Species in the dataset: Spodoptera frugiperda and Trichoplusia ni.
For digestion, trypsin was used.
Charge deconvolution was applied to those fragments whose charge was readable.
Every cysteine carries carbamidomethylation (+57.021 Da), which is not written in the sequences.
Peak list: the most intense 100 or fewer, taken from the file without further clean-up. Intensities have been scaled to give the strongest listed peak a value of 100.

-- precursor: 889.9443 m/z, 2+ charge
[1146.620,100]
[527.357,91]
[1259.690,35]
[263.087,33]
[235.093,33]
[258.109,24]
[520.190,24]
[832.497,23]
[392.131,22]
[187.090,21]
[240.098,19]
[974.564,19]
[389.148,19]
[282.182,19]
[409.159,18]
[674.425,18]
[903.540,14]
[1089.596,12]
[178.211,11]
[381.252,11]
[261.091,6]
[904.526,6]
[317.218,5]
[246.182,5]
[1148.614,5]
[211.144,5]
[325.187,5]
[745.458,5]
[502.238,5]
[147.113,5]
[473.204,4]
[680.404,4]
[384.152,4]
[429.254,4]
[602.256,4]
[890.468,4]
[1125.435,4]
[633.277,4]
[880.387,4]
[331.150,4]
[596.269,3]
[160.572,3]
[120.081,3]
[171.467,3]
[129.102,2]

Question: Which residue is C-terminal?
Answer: Lysine (K).

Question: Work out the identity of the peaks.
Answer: 147.11 (y1 +K), 246.18 (y2 +V), 317.22 (y3 +A), 527.36 (y5 +PL), 674.43 (y6 +F), 745.46 (y7 +A), 832.50 (y8 +S), 903.54 (y9 +A), 974.56 (y10 +A), 1089.60 (y11 +D), 1146.62 (y12 +G), 1259.69 (y13 +I), 263.09 (b2 +MM), 392.13 (b3 +E), 520.19 (b4 +Q), 633.28 (b5 +I), 129.10 (y1-H2O), 235.09 (a2), 211.14 (int PL), 240.10 (int EQ-H2O), 258.11 (int EQ), 261.09 (int ME), 282.18 (int PLA), 381.25 (int PLAV), 389.15 (int MEQ), 120.08 (immonium F)

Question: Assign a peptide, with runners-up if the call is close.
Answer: MMEQIGDAASAFPLAVK
Estimated confidence: near certain

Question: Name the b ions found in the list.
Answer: b2, b3, b4 and b5.

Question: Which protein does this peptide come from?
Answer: WD repeat-containing protein 47-like (LOC113501638, A0A7E5WD52, Trichoplusia ni), residues 490 to 506; number of other genes with the same peptide: 1.